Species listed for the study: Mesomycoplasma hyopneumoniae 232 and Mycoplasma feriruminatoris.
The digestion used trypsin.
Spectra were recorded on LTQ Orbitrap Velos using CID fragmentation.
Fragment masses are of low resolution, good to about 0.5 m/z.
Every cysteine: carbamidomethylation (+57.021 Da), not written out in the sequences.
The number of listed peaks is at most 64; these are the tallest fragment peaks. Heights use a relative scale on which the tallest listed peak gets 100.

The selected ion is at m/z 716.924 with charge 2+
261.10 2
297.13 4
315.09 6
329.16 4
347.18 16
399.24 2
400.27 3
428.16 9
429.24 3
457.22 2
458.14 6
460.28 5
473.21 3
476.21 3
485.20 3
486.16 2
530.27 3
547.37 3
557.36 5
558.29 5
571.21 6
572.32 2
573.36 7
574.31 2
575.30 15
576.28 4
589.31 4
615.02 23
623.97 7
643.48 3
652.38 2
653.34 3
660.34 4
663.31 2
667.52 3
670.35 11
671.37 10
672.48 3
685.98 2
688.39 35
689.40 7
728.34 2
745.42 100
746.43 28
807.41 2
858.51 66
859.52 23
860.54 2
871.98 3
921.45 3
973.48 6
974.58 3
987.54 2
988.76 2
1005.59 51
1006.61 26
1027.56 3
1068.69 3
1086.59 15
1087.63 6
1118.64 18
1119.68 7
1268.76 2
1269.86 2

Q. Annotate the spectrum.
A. 347.18 (y3 +SLK), 460.28 (y4 +I), 573.36 (y5 +L), 688.39 (y6 +D), 745.42 (y7 +G), 858.51 (y8 +I), 1005.59 (y9 +F), 1118.64 (y10 +L), 623.97 (y11(2+) +Q), 667.52 (y12(2+) +S), 315.09 (b3 +VSQ), 428.16 (b4 +L), 575.30 (b5 +F), 973.48 (b9), 1086.59 (b10 +I), 329.16 (y3-H2O), 987.54 (y9-H2O), 615.02 (y11-H2O(2+)), 297.13 (b3-H2O), 557.36 (b5-H2O), 558.29 (b5-NH3), 1068.69 (b10-H2O), 1268.76 (b12-H2O), 400.27 (a4), 547.37 (a5), 660.34 (a6), 670.35 (b6-H2O or y6-H2O), 429.24 (b4 iso1), 574.31 (y5 iso1), 576.28 (b5 iso1), 689.40 (y6 iso1), 746.43 (y7 iso1), 859.52 (y8 iso1), 974.58 (b9 iso1), 1006.61 (y9 iso1), 1087.63 (b10 iso1), 1119.68 (y10 iso1), 1269.86 (b12-H2O iso1)

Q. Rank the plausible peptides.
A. VSQLFIGDLISLK
Confidence: almost certain, 99%

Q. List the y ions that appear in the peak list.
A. y3, y4, y5, y6, y7, y8, y9, y10, y11 and y12.

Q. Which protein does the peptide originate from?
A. Transcriptional regulator (mhp101, Q601V0, Mesomycoplasma hyopneumoniae), residues 232 to 244.

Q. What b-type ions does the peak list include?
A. b3, b4, b5, b9 and b10.

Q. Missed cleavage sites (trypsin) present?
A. No, none.